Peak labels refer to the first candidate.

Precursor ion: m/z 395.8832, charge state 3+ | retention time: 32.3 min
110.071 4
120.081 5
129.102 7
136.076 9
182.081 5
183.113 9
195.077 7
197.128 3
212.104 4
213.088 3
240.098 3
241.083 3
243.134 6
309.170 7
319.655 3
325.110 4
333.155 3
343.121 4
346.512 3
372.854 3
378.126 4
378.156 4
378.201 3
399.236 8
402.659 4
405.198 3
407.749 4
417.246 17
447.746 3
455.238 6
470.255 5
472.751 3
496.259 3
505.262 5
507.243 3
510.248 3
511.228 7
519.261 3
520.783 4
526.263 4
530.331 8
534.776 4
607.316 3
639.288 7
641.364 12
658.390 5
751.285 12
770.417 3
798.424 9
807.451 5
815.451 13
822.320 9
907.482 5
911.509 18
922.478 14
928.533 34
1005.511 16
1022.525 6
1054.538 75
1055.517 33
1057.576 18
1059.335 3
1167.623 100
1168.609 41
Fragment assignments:
240.098	b2-H2O
241.083	b2-NH3
243.134	y2-H2O
319.655	b5-H2O^2+
399.236	y3-H2O
407.749	y6^2+
417.246	y3
511.228	b4-NH3
519.261	b8-NH3^2+
520.783	y8-NH3^2+
530.331	y4
639.288	b5-NH3
641.364	y5-NH3
658.390	y5
907.482	b7-H2O
911.509	y7-NH3
928.533	y7
1054.538	b8
1057.576	y8
Leading candidate: QENRQIREL, probability 0.99
PTMs: none; Elemental formula: C48H84N18O17; Precursor error: +1.3 ppm; Share of listed intensity explained: 38%; Cleavages seen: 7 of 8; Protein match: FGFR1 oncogene partner 2 (FGFR1OP2, Q9NVK5); Position in protein: 71-79; Species: Homo sapiens; Measured neutral mass: 1184.628 Da

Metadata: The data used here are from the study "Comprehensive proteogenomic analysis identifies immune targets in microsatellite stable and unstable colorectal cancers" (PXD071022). Origin (species): Homo sapiens. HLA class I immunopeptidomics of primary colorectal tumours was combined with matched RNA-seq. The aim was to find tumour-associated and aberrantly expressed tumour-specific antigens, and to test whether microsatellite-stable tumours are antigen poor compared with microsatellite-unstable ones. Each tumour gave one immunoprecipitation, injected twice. Sample details: material: primary tumor tissue (large intestine); clinical group: colorectal adenocarcinoma; extract: HLA class I peptides (W6/32 immunoprecipitation). The samples were not digested with a protease. Measured on Orbitrap Ascend.